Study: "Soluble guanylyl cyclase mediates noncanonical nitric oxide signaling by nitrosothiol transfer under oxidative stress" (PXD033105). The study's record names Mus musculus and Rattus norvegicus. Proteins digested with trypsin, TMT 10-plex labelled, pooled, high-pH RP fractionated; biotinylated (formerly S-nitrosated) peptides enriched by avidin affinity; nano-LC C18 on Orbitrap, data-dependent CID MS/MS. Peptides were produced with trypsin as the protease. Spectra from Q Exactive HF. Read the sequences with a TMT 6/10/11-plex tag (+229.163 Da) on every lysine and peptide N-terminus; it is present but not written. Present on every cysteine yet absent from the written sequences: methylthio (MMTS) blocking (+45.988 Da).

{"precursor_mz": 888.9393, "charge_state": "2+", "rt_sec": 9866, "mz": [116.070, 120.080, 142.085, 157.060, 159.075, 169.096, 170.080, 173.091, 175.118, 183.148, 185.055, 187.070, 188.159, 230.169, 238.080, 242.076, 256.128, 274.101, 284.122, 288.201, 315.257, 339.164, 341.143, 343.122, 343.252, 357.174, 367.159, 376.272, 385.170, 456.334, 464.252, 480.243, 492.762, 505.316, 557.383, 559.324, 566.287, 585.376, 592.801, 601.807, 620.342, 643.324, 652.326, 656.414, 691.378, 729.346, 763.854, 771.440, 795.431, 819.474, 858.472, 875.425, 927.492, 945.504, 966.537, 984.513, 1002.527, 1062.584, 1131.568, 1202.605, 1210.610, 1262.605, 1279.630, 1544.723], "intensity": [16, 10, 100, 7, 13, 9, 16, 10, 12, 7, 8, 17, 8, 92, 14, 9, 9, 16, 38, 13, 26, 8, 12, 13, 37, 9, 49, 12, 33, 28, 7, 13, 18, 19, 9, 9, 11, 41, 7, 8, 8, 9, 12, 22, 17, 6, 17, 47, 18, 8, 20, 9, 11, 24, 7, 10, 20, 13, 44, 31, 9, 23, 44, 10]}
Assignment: LLEADSSGEATGDSVP (probable)
Chemical formula: C71[13C]4H122N17[15N]O31 | Mass error: +0.7 ppm | Intensity explained: 41% | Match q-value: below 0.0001 | From protein: Thiamine-triphosphatase (Thtpa, Q8CGV7) | Species: Rattus norvegicus
Fragment assignments: {"whole tag": 230.17, "b5": 771.44, "b9": 1131.57, "b3": 585.38, "b1": 343.25, "b10": 1202.61, "b2": 456.33, "a1": 315.26, "b7": 945.50, "b4": 656.41, "b6": 858.47, "b8": 1002.53, "internal ADS": 274.10, "y1": 116.07, "b7-H2O": 927.49, "b14-H2O": 1544.72, "b8-H2O": 984.51, "a3": 557.38}